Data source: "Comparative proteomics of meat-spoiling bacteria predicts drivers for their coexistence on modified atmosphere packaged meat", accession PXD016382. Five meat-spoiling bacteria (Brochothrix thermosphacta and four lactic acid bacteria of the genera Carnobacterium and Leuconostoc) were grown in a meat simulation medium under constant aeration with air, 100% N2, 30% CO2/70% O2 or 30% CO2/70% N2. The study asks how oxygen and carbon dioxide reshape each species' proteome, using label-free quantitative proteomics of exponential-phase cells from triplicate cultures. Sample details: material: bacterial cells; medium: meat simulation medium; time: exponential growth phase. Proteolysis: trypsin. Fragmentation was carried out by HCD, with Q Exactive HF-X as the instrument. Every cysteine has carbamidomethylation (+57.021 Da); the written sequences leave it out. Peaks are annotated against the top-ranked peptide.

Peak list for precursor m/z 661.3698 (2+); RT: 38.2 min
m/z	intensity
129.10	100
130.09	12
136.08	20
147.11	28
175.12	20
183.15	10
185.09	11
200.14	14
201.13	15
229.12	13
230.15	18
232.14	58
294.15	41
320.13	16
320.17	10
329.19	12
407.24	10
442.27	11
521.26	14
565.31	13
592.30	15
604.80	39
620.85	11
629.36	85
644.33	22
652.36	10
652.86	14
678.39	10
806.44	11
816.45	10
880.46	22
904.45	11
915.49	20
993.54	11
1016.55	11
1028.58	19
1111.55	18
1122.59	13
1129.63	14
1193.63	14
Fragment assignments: 147.11 -> y1 +K | 294.15 -> y2 +M[Oxidation] | 407.24 -> y3 +I | 565.31 -> y5 +SA | 678.39 -> y6 +I | 880.46 -> y8 +SD | 993.54 -> y9 +L | 1122.59 -> y10 +E | 1193.63 -> y11 +A | 200.14 -> b2 +KA | 329.19 -> b3 +E | 442.27 -> b4 +L | 915.49 -> b9 | 1028.58 -> b10 +I | 129.10 -> y1-H2O | 130.09 -> y1-NH3 | 230.15 -> y2-CH4SO | 816.45 -> y8-CH4SO | 1129.63 -> y11-CH4SO | 629.36 -> prec-CH4SO++ | 652.36 -> prec-H2O++ | 652.86 -> prec-NH3++
Likeliest peptide: KAELSDISAIM[Oxidation]K
Confidence: fairly high
Mods: oxidation on M11
Formula: C56H100N14O20S
Mass error: +22.0 ppm
Backbone bonds with an ion: 9 of 11
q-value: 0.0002
Protein match: GNAT family N-acetyltransferase (BTBSAS_10190, A0A1D2K000)
Observed mass: 1320.725 Da